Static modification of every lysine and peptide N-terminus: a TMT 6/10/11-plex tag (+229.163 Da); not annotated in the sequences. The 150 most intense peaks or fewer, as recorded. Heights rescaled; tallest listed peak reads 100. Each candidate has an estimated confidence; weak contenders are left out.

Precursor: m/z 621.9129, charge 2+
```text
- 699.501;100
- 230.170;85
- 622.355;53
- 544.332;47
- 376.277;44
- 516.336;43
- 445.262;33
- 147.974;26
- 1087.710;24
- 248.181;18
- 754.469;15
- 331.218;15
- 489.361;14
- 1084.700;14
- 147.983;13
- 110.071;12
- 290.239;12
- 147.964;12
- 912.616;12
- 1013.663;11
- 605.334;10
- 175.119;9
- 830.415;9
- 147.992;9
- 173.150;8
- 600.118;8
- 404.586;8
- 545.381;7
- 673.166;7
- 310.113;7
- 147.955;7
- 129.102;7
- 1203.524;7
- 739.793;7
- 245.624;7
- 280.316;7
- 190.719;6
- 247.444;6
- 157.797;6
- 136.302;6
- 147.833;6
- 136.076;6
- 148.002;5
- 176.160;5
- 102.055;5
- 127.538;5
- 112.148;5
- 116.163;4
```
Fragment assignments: y1 +K = 376.28 | y2 +I = 489.36 | y4 +PL = 699.50 | y7 +GGV = 912.62 | b1 +T = 331.22 | b3 +GG = 445.26 | b4 +V = 544.33 | b6 +PL = 754.47 | a4 = 516.34 | whole tag = 230.17
Proposed sequence: TGGVPLIK
Estimated probability: 80%
Close rivals: TGGVPILK (confidence 15%)
Neutral mass: 1241.811 Da

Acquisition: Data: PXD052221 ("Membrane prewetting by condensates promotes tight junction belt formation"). The origin of the sample is Canis lupus familiaris. Experimental condition: strain: MDCK-II. Protease for the digest: trypsin. Instrument = Orbitrap Fusion Lumos.